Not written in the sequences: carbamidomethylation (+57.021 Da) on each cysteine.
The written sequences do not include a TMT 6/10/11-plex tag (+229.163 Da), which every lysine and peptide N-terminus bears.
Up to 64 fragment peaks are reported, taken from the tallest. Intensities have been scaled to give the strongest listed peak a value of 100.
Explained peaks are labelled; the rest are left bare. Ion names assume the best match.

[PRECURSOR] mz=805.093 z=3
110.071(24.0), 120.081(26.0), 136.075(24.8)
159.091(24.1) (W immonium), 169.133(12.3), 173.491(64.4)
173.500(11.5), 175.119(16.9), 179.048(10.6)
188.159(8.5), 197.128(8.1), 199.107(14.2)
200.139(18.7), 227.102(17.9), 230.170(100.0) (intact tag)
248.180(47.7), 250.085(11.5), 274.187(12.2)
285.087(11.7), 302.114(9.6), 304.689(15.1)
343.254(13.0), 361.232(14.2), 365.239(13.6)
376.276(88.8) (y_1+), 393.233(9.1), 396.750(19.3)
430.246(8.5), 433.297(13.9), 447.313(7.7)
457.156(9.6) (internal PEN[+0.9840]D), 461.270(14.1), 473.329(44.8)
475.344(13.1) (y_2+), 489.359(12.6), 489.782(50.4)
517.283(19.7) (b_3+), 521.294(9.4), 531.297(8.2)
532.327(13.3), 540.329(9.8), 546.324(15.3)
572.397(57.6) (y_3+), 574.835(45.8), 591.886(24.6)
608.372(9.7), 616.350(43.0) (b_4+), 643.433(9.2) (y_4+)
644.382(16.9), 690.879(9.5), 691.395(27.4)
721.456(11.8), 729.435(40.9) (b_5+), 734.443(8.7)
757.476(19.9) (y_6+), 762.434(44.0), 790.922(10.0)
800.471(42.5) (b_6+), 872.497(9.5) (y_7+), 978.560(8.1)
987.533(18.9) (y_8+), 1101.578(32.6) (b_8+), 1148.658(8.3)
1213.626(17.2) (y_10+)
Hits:
1) ESAVLAWDVPEN[+0.9840]DGGAPVK [very high]
Calculated mass: 2412.2579 Da | Precursor neutral mass: 2412.257 Da

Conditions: Sample: Sus scrofa domesticus. Conditions of this sample: strain: Large White; material: myocardial tissue. The enzyme used for digestion was trypsin. Instrument used: Orbitrap Fusion. Fragmentation used: HCD.